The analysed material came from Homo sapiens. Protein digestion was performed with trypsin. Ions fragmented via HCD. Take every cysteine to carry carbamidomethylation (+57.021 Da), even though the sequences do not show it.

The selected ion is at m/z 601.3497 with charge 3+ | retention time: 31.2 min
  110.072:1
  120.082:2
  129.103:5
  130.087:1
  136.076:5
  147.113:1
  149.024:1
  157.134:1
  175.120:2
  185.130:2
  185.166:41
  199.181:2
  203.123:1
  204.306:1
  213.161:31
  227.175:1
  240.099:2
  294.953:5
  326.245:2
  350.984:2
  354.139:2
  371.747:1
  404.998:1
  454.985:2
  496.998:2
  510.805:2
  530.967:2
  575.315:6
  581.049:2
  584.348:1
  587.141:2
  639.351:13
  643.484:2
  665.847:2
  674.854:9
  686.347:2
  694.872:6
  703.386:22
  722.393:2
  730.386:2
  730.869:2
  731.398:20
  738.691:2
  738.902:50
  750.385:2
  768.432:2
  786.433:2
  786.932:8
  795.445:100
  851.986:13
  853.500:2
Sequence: VLLAQQEARTEFLRK [99%]
Modified residues: none; Mass error: +3.5 ppm; Precursor neutral mass: 1801.027 Da
Annotated peaks:
| m/z | ion |
|---|---|
| 120.08 | imm(F) |
| 129.10 | y1-18 |
| 130.09 | y1-17 |
| 147.11 | y1 |
| 157.13 | int(LA-28) |
| 185.13 | int(LA) |
| 185.17 | a2 |
| 199.18 | int(LL-28) |
| 213.16 | b2 |
| 227.18 | int(LL) |
| 326.25 | b3 |
| 510.81 | y8^2 |
| 639.35 | y10^2 |
| 694.87 | y11-17^2 |
| 703.39 | y11^2 |
| 730.39 | y12-17^2 |
| 738.90 | y12^2 |
| 786.43 | y13-18^2 |
| 786.93 | y13-17^2 |
| 795.45 | y13^2 |
| 851.99 | y14^2 |